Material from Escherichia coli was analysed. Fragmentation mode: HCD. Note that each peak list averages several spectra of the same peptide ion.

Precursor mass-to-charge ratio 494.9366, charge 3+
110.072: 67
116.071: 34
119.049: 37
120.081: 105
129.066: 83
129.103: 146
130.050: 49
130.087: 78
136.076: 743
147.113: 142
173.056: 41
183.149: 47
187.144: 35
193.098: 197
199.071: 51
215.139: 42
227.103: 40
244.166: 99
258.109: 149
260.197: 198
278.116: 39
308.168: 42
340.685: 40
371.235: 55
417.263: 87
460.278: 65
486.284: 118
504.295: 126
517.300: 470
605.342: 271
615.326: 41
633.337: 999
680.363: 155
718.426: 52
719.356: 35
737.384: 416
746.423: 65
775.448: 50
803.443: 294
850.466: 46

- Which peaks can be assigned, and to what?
  147.11 (y1 +K); 260.20 (y2 +L); 460.28 (y4 +AE); 517.30 (y5 +G); 680.36 (y6 +Y); 340.69 (y6²⁺); 737.38 (y7 +G); 850.47 (y8 +L); 417.26 (b3 +RLF); 504.30 (b4 +S); 633.34 (b5 +E); 746.42 (b6 +L); 803.44 (b7 +G); 129.10 (y1-H2O); 130.09 (y1-NH3); 371.24 (y3-H2O); 486.28 (b4-H2O); 615.33 (b5-H2O); 308.17 (b5-H2O²⁺); 605.34 (a5); 718.43 (a6); 775.45 (a7); 129.07 (GA internal); 258.11 (GAE internal); 278.12 (GYG internal); 120.08 (immonium F); 136.08 (immonium Y)

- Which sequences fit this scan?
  {"RLFSELGYGAELK": "very strong, 99%"}

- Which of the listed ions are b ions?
  b3, b4, b5, b6 and b7.

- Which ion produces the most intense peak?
  Peak m/z 633.337 -> b5: the first 5 residues (RLFSE), charge 1+.